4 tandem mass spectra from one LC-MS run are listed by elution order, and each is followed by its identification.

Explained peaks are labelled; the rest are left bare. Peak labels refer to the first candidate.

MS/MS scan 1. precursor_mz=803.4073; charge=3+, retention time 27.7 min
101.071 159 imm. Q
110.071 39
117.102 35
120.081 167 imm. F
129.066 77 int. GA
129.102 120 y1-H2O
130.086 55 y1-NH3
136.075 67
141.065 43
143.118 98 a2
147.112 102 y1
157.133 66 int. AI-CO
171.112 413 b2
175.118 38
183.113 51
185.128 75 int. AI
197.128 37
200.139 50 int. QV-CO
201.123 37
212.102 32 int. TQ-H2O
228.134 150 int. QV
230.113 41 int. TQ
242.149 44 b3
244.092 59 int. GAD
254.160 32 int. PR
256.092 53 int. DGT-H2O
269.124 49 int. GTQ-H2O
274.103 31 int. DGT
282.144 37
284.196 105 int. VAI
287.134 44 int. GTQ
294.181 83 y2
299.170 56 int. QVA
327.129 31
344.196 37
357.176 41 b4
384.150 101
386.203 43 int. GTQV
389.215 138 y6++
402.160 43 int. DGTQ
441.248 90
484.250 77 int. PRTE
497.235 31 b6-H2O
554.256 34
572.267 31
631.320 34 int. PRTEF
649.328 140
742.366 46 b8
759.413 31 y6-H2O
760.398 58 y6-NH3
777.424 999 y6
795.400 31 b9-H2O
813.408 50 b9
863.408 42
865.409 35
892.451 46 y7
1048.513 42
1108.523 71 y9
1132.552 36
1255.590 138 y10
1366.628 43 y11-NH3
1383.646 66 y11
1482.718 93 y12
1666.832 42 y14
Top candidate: IGADGTQVAIVQFTDDPRTEFK [0.99]
Molecular formula: C106H166N28O36
Cleavages seen: 13 of 21
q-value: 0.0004

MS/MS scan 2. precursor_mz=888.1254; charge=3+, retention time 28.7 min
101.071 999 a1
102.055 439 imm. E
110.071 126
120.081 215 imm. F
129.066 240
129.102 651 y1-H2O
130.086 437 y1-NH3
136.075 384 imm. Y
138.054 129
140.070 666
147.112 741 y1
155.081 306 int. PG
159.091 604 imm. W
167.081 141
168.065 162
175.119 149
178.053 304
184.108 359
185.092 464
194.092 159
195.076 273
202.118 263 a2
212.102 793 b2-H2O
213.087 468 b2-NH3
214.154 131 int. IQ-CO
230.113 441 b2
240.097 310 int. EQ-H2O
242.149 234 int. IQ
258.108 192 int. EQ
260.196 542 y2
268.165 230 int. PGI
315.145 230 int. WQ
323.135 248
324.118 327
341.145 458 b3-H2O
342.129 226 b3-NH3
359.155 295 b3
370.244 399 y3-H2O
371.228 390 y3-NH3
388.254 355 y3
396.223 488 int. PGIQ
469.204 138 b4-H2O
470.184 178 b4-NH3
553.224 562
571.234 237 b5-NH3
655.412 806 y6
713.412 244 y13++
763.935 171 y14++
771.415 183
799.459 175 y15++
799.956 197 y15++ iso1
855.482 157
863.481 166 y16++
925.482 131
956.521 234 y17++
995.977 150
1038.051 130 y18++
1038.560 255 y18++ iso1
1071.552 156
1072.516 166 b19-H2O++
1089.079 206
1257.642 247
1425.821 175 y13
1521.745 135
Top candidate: QTEQTYWQATPFRAVAEPGIQLK [0.99]
Molecular formula: C121H184N32O36
Cleavages seen: 12 of 22
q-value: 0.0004

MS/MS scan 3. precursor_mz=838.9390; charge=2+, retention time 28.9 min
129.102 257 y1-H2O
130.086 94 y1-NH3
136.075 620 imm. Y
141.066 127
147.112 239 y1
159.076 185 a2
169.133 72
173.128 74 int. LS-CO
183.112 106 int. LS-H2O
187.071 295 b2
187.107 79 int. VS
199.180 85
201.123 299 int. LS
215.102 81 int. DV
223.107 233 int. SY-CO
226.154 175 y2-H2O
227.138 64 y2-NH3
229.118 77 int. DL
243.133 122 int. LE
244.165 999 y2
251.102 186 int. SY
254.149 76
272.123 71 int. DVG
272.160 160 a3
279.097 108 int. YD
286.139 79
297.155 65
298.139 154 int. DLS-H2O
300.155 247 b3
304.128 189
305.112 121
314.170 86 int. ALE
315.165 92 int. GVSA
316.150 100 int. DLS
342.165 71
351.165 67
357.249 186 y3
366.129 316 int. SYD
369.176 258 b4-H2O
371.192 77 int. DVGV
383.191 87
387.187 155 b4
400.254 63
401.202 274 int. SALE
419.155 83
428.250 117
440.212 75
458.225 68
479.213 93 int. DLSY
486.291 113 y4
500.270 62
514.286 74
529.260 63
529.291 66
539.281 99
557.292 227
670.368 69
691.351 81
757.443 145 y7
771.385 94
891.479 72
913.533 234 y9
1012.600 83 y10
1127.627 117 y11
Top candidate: ADLSYDVGVSALEIPK [0.99]
Molecular formula: C75H121N17O26
Cleavages seen: 11 of 15
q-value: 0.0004

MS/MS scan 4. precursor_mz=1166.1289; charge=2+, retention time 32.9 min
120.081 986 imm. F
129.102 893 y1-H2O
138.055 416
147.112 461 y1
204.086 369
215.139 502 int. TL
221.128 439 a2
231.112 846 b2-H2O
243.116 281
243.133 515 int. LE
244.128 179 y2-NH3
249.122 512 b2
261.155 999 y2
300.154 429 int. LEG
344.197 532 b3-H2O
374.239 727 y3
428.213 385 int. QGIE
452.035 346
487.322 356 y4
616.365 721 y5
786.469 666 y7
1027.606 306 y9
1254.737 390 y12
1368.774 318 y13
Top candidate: FTLEGSTNLNGGLLQGIEILNK [0.90]
Molecular formula: C103H171N27O34
Cleavages seen: 10 of 21
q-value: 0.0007

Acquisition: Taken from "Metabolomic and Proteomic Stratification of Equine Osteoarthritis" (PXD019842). The sample analysed here came from Equus caballus. The sample: material: synovial fluid; extract: ProteoMiner depleted. Enzyme: trypsin. MS used: Q Exactive.